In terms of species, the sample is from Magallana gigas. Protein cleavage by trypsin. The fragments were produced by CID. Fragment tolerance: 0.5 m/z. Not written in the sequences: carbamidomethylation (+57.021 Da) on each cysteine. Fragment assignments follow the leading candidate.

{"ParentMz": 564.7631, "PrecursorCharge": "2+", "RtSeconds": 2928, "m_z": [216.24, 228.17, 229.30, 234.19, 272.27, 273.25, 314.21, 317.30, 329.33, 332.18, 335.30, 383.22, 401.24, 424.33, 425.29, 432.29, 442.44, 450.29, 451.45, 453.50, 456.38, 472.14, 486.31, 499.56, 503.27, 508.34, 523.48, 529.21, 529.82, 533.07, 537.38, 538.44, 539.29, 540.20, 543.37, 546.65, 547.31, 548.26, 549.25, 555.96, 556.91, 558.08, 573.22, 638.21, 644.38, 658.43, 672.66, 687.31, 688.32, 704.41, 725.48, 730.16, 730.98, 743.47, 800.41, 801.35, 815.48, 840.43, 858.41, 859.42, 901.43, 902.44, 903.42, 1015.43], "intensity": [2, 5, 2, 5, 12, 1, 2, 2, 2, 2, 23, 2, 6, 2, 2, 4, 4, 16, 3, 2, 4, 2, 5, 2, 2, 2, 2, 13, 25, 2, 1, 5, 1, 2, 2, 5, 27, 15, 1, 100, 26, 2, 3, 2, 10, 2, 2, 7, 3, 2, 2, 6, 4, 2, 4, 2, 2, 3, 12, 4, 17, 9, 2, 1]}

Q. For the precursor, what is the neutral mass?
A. It comes to 1127.512 Da, via (m/z − 1.00728) × 2.

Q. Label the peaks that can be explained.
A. parent-H2O++ (555.96) | y5-H2O++ (335.30) | y7 (901.43) | y7 iso1 (902.44) | b2 (228.17) | y6 (800.41) | y4 (540.20) | y6 iso1 (801.35)

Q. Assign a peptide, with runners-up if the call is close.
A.
- LNTIM[+15.9949]DYDK	good

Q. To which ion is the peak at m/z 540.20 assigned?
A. The peak at m/z 540.20 is y4: the last 4 residues (DYDK), charge 1+.

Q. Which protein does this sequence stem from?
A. ABC-type glutathione-S-conjugate transporter (A0A8W8KS48), residues 1522 to 1530 (shared; other genes: 1).